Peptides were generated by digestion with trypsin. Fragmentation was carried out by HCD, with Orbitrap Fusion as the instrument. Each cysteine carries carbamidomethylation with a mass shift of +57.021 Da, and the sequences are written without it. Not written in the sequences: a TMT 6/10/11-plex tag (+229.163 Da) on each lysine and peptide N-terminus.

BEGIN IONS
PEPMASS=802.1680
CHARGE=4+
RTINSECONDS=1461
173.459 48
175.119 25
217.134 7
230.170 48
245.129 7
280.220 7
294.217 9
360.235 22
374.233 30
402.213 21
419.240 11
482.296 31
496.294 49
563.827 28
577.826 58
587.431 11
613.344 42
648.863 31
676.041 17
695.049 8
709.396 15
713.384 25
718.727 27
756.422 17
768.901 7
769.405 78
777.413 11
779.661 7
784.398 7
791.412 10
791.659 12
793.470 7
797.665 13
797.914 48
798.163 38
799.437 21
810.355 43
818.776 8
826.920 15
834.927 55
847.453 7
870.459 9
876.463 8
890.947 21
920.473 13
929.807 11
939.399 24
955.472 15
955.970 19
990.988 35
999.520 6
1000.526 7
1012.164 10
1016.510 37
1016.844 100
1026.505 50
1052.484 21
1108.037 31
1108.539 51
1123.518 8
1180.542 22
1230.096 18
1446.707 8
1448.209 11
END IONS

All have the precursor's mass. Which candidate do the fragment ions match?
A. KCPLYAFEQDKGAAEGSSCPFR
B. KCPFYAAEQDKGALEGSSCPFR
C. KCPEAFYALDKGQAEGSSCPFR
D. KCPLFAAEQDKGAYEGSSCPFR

B

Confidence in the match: near certain, 99%
Fragment assignments: 175.12 y1 | 217.13 int(PF-CO) | 230.17 cleaved tag | 245.13 int(PF) | 294.22 b1++ | 374.23 b2++ | 402.21 y3-NH3 | 419.24 y3 | 496.29 b4++ | 577.83 b5++ | 587.43 b1 | 613.34 b6++ | 648.86 b7++ | 676.04 b11+++ | 695.05 b12+++ | 713.38 b8++ | 718.73 b13+++ | 756.42 b14+++ | 768.90 b9-NH3++ | 769.41 y12++ | 777.41 b9++ | 797.67 precursor-H2O++++ | 797.91 precursor-NH3++++ | 798.16 precursor-NH3++++ isotope | 799.44 b15+++ | 810.36 y7 | 826.92 y13++ | 834.93 b10++ | 847.45 b17+++ | 876.46 b18+++ | 890.95 y14++ | 929.81 b19+++ | 939.40 y8 | 955.47 y15++ | 955.97 y15++ isotope | 990.99 y16++ | 1026.51 y17++ | 1052.48 y9 | 1108.04 y18++ | 1108.54 y18++ isotope | 1123.52 y10 | 1180.54 y11 | 1230.10 y20++